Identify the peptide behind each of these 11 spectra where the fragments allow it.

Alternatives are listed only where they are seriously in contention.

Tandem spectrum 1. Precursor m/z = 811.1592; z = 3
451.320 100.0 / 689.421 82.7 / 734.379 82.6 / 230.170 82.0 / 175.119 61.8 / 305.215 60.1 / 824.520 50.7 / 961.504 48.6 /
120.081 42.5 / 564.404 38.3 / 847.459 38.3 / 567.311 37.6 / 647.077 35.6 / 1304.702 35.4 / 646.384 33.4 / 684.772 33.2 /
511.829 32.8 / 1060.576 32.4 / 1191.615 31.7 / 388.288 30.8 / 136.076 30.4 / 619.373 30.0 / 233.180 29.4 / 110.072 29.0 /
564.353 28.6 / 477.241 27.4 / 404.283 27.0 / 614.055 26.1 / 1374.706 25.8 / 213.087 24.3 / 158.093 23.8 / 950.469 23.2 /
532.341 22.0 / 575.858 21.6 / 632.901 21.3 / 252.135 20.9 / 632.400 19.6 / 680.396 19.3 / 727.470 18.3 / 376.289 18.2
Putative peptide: (tmtpro)-K(tmtpro)AVDAGLNVMPYIK(tmtpro)
Assignment confidence: 0.99
What each peak is: 451.32 = y(1), 564.40 = y(2), 727.47 = y(3), 824.52 = y(4), 511.83 = b(4)^2, 575.86 = b(6)^2, 632.40 = b(7)^2, 689.42 = b(8)^2, 136.08 = immonium Y, 305.22 = whole tag, 632.90 = b(7)^2 13C

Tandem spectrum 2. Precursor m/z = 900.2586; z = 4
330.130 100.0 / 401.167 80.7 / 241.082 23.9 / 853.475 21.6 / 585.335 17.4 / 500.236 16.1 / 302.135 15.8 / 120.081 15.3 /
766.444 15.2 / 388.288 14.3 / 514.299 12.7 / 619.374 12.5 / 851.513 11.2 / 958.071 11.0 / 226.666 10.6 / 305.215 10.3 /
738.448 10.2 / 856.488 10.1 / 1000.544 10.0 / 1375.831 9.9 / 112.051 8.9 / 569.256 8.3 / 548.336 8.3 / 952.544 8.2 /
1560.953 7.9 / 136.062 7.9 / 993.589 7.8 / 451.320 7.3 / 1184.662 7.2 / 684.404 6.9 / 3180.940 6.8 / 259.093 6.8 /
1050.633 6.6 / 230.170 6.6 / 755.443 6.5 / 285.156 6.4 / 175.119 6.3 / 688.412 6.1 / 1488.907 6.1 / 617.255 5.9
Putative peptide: (ac)-TDAAVSFAK(tmtpro)DFLAGGVAAAISK(tmtpro)TAVAPIER
Assignment confidence: 0.99
What each peak is: 175.12 = y(1), 514.30 = y(4), 585.34 = y(5), 684.40 = y(6), 755.44 = y(7), 856.49 = y(8), 1375.83 = y(10), 688.41 = y(10)^2, 1488.91 = y(11), 851.51 = y(14)^2, 958.07 = y(17)^2, 993.59 = y(18)^2, 259.09 = b(2), 330.13 = b(3), 401.17 = b(4), 500.24 = b(5), 241.08 = b(2)-H2O, 569.26 = b(6)-H2O, 302.14 = a(3), 285.16 = internal AGGV, 548.34 = internal K(tmtpro)D, 619.37 = internal AK(tmtpro)D, 738.45 = internal SFAK(tmtpro), 766.44 = internal FAK(tmtpro)D, 120.08 = immonium F, 305.22 = whole tag

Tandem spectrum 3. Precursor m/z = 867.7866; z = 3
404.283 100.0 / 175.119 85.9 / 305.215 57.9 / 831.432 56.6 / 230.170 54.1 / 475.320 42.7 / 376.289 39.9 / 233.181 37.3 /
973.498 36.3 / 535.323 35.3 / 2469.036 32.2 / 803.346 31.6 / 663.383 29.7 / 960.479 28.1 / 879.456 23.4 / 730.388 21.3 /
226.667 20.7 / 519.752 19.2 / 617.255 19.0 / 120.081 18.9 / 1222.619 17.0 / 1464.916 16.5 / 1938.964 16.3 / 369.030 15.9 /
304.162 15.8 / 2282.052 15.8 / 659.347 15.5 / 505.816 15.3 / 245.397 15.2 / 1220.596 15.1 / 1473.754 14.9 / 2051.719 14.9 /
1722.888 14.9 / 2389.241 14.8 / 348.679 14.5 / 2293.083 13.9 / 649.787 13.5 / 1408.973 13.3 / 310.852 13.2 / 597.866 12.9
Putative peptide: (tmtpro)-VMQTDESNK(tmtpro)ETANLQER
Assignment confidence: 0.99
What each peak is: 175.12 = y(1), 304.16 = y(2), 659.35 = y(5), 730.39 = y(6), 831.43 = y(7), 960.48 = y(8), 1722.89 = y(12), 1938.96 = y(14), 404.28 = b(1), 535.32 = b(2), 663.38 = b(3), 879.46 = b(5), 376.29 = a(1), 305.22 = whole tag

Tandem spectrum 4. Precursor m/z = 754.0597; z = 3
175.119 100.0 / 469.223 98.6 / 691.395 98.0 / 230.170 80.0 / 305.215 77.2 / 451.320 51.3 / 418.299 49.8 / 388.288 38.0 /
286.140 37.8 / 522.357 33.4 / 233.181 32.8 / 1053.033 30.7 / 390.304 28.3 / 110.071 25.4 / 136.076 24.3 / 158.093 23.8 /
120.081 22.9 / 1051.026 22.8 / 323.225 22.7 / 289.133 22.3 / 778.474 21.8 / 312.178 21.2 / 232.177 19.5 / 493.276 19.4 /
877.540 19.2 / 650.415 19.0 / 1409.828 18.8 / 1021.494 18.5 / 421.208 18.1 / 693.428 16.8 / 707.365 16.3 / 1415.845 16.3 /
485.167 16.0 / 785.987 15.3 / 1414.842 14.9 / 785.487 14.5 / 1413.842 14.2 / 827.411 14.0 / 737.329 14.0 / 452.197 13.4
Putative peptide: (tmtpro)-GMPPPLRGGPGGPGGPGGPMGR
Assignment confidence: 0.60
What each peak is: 175.12 = y(1), 493.28 = b(2), 158.09 = y(1)-NH3, 827.41 = y(19)-NH3^2, 305.22 = whole tag

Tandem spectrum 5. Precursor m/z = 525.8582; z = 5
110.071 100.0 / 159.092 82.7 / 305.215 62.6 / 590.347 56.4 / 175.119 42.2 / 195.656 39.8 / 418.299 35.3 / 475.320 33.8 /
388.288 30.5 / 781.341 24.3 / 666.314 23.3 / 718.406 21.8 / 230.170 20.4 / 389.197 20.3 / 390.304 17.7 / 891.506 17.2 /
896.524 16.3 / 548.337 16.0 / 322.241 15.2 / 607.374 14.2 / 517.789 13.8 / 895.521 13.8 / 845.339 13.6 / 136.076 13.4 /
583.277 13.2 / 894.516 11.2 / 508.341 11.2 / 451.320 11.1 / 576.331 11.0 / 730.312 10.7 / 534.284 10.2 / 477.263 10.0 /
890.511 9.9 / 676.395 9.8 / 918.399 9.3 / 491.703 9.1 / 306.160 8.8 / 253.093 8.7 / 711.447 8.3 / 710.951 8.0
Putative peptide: (tmtpro)-IGDQWDK(tmtpro)QHDM(ox)GHM(ox)MR
Assignment confidence: 0.80
Other candidates: (tmtpro)-IGDQWDK(tmtpro)QHDM(ox)GHMM(ox)R (confidence 0.10)
The site of the modification is ambiguous.
What each peak is (first sequence): 175.12 = y(1), 306.16 = y(2), 418.30 = b(1), 475.32 = b(2), 590.35 = b(3), 718.41 = b(4), 389.20 = y(3)-CH4SO, 583.28 = y(5)-CH4SO, 730.31 = y(6)-CH4SO, 845.34 = y(7)-CH4SO, 390.30 = a(1), 253.09 = internal HD, 548.34 = internal DK(tmtpro), 676.40 = internal DK(tmtpro)Q, 110.07 = immonium H, 159.09 = immonium W, 305.22 = whole tag

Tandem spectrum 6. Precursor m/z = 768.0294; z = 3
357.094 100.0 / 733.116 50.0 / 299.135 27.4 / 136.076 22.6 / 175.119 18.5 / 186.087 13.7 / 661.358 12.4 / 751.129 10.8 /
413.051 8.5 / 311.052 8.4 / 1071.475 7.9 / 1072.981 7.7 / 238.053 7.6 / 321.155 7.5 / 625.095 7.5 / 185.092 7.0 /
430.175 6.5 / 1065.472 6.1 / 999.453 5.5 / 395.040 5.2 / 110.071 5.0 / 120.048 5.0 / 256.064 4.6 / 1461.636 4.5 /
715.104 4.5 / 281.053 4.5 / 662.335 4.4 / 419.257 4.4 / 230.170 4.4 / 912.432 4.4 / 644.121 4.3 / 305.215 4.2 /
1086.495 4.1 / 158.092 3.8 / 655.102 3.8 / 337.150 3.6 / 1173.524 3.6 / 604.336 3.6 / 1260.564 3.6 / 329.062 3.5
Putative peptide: (tmtpro)-NQGGYGGSSSSSSYGSGRRF
Assignment confidence: 0.60
What each peak is: 419.26 = b(1), 604.34 = b(3), 661.36 = b(4), 662.34 = y(6)-NH3, 912.43 = y(8)-NH3, 999.45 = y(9)-NH3, 1086.50 = y(10)-NH3, 1173.52 = y(11)-NH3, 1260.56 = y(12)-NH3, 1461.64 = y(15)-NH3, 136.08 = immonium Y, 305.22 = whole tag

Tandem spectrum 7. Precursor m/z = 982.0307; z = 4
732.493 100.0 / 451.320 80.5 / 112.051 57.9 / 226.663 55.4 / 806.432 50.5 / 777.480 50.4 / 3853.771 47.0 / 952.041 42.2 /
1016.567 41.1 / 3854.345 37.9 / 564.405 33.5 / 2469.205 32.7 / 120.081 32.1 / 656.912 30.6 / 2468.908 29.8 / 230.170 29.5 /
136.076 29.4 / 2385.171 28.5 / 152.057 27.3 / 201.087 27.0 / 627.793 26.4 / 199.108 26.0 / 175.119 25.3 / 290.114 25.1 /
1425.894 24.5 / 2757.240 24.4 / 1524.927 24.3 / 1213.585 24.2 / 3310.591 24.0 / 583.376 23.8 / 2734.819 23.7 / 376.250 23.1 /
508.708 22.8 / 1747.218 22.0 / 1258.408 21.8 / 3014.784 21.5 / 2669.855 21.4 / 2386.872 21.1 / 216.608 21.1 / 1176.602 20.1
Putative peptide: (tmtpro)-SK(tmtpro)IVEFLQSFDEITAM(ox)TGDGVNDAPALK(tmtpro)
Assignment confidence: 0.90
What each peak is: 451.32 = y(1), 564.41 = y(2), 732.49 = y(4), 583.38 = b(5)^2, 656.91 = b(6)^2, 1425.89 = b(7), 777.48 = b(8)^2, 952.04 = b(11)^2, 1016.57 = b(12)^2, 120.08 = immonium F

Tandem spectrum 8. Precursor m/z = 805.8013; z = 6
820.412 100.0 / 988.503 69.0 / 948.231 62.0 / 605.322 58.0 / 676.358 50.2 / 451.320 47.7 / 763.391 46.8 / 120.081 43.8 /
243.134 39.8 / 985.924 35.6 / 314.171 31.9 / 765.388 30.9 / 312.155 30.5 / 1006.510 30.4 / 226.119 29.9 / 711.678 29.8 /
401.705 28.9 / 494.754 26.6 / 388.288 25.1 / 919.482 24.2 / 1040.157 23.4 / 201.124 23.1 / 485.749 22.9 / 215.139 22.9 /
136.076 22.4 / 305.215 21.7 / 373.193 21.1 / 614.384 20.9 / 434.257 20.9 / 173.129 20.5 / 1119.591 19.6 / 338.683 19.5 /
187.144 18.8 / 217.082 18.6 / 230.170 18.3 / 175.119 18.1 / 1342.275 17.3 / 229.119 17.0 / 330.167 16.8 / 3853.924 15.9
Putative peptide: (tmtpro)-EGNASGVSLLEALDTILPPTRPTDK(tmtpro)PLRLPLQDVYK(tmtpro)
Assignment confidence: 0.90
What each peak is: 451.32 = y(1), 614.38 = y(2), 948.23 = y(19)^3, 985.92 = y(20)^3, 434.26 = b(1), 605.32 = b(3), 676.36 = b(4), 763.39 = b(5), 820.41 = b(6), 919.48 = b(7), 1006.51 = b(8), 1119.59 = b(9), 988.50 = b(8)-H2O, 173.13 = internal SL-CO, 187.14 = internal TI-CO, 201.12 = internal SL, 215.14 = internal TI, 217.08 = internal DT, 229.12 = internal LD, 243.13 = internal LE, 312.16 = internal LDT-H2O, 314.17 = internal LEA, 330.17 = internal LDT, 136.08 = immonium Y, 305.22 = whole tag

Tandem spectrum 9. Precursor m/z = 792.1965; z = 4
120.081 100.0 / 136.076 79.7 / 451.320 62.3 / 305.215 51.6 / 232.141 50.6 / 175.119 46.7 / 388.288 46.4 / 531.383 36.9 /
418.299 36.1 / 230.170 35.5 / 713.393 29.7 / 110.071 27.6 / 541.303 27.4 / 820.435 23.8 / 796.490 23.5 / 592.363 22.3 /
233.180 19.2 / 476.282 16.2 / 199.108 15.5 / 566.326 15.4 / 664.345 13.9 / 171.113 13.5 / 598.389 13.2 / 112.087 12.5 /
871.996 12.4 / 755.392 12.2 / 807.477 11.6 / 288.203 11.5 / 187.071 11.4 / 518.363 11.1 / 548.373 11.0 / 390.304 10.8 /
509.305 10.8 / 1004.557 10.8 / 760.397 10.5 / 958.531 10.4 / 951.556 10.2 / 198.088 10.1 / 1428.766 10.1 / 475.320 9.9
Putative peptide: (tmtpro)-EK(tmtpro)VGEVTYVELLMDAEGK(tmtpro)SR
Assignment confidence: 0.60
What each peak is: 175.12 = y(1), 951.56 = y(6), 476.28 = y(6)^2, 807.48 = b(9)^2, 872.00 = b(10)^2, 112.09 = immonium R-NH3, 136.08 = immonium Y, 305.22 = whole tag

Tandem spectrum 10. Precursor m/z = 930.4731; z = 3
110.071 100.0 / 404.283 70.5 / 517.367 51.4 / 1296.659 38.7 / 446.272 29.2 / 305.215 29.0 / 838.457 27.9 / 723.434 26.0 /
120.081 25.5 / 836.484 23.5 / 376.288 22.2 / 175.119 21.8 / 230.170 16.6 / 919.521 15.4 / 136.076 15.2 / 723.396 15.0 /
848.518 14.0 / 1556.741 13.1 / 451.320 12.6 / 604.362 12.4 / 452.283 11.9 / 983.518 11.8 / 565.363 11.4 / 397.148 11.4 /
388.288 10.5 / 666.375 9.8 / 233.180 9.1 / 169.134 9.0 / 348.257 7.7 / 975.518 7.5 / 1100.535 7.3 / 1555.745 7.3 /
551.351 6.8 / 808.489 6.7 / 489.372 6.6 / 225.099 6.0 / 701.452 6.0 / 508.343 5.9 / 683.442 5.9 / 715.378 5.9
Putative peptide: (tmtpro)-VIPSFMCQAGDFTNHNGTGGK(tmtpro)
Assignment confidence: 0.90
What each peak is: 451.32 = y(1), 508.34 = y(2), 565.36 = y(3), 723.43 = y(5), 404.28 = b(1), 517.37 = b(2), 701.45 = b(4), 848.52 = b(5), 683.44 = b(4)-H2O, 376.29 = a(1), 489.37 = a(2), 110.07 = immonium H, 120.08 = immonium F, 305.22 = whole tag

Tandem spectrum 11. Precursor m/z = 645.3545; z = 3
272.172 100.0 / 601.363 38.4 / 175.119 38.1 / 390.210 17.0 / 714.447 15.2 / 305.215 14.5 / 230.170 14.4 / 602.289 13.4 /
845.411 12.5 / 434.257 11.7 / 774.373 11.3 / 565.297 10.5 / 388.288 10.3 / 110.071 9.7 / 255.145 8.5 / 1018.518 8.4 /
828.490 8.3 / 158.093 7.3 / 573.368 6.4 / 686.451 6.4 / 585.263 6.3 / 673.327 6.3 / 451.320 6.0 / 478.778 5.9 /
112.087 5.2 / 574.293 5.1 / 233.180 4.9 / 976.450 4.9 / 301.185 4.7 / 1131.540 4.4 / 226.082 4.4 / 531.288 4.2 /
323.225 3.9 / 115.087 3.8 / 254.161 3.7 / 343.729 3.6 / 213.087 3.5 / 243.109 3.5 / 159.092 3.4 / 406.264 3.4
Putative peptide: (tmtpro)-TIQRPVTMGDEGGLR
Assignment confidence: 0.90
What each peak is: 175.12 = y(1), 531.29 = y(5), 1131.54 = y(11), 406.26 = b(1), 158.09 = y(1)-NH3, 112.09 = immonium R-NH3, 305.22 = whole tag

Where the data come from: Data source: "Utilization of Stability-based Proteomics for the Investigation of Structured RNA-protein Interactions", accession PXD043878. organism=Homo sapiens. LNCaP nuclear lysates treated with RNA ligands; SPROX, TPP or triple helix pulldown; iFASP digestion, TMT 16-plex labelling, offline C18 cleanup; LC-MS/MS on Orbitrap Exploris 480. Experimental condition: strain: LNCaP; material: nuclear lysate. Proteins were proteolysed with trypsin. Run on Orbitrap Exploris 480, fragmented with HCD.